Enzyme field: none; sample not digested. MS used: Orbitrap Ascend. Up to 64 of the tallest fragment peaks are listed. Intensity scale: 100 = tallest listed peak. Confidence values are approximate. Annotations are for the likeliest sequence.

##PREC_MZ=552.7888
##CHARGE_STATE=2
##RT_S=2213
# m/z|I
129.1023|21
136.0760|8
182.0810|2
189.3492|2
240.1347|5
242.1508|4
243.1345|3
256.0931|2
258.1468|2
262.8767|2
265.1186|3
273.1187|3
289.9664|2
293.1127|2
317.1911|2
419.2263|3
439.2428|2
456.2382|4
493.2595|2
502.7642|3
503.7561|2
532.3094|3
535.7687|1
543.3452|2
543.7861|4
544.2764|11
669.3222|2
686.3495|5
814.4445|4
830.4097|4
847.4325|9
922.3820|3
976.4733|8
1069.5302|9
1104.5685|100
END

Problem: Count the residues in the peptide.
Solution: Number of residues: 9.

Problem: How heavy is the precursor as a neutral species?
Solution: 1103.563 Da, i.e. (m/z − 1.00728) × 2.

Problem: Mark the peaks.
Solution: y4 419.2263 | y5 532.3094 | y7 847.4325 | y8 976.4733 | b2 258.1468 | b5 686.3495 | b6 814.4445 | b8(2+) 493.2595 | y3-18 273.1187 | y7-17 830.4097 | b2-18 240.1347 | b5-17 669.3222 | b7-17(2+) 456.2382 | precursor-18(2+) 543.7861 | precursor-17(2+) 544.2764 | precursor 1104.5685

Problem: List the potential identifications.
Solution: KEWELKNGT (confident)

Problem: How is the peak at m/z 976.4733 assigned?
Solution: The peak at m/z 976.4733 is y8: the last 8 residues (EWELKNGT), charge 1+.

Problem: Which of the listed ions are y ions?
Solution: y4, y5, y7 and y8.

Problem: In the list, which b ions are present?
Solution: b2, b5, b6 and b8.